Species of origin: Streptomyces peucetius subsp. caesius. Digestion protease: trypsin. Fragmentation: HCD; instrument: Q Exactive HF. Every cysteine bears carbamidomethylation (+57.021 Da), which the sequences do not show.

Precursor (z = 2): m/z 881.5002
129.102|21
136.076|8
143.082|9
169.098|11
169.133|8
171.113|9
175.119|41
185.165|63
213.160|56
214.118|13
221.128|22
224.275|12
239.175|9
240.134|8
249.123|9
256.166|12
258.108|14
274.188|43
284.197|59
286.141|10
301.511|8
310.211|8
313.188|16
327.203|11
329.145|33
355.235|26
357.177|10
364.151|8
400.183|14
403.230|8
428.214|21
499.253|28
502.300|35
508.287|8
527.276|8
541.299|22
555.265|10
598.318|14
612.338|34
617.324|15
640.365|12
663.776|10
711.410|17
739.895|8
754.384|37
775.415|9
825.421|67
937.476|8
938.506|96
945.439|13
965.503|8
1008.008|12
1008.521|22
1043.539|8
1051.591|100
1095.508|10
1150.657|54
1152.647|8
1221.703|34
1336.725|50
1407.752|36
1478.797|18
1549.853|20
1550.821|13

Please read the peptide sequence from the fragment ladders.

Neutral mass 1760.986 Da (precursor m/z 881.5002, 2+).

The y series goes from the C-terminus, and its starting value is water plus a proton (19.018):
y1 175.119: +156.101 = R
y2 274.188: +99.069 = V
y3 403.230: +129.042 = E
y4 502.300: +99.070 = V
y5 617.324: +115.024 = D
y6 754.384: +137.060 = H
y7 825.421: +71.037 = A
y8 938.506: +113.085 = L/I
y9 1051.591: +113.085 = L/I
y10 1150.657: +99.066 = V
y11 1221.703: +71.046 = A
y12 1336.725: +115.022 = D
y13 1407.752: +71.027 = A
y14 1478.797: +71.045 = A
Interval from the last y ion to the full peptide (MH+): 283.20 = a gap, not read here

In the b series, reading runs from the N-terminus and begins at a proton (1.007):
b2 213.160: +212.153 = a gap consistent with L/I + V
b3 284.197: +71.037 = A
b4 355.235: +71.038 = A
b? 541.299: +186.064 = a gap consistent with W, or A + D, or E + G
b? 612.338: +71.039 = A
b? 711.410: +99.072 = V

Partial sequence: [gap 212.153]AAADAVLLAHDVEVR. Read L as L or I.

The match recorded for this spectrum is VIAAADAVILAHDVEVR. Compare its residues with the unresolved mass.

Gap 212.153 -> VI (212.152)
The whole peptide comes to 1760.978 Da, against 1760.986 measured.

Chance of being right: 99%
Labelled peaks: [(175.119, "y1"), (274.188, "y2"), (403.230, "y3"), (502.300, "y4"), (617.324, "y5"), (754.384, "y6"), (825.421, "y7"), (938.506, "y8"), (1051.591, "y9"), (1150.657, "y10"), (1221.703, "y11"), (1336.725, "y12"), (1407.752, "y13"), (1478.797, "y14"), (739.895, "y14++"), (775.415, "y15++"), (213.160, "b2"), (284.197, "b3"), (355.235, "b4"), (541.299, "b6"), (612.338, "b7"), (711.410, "b8"), (185.165, "a2"), (143.082, "internal AA"), (171.113, "internal AV"), (214.118, "internal AAA"), (256.166, "internal IAA"), (258.108, "internal AAD"), (286.141, "internal DAV"), (327.203, "internal IAAA"), (329.145, "internal AAAD"), (357.177, "internal ADAV")]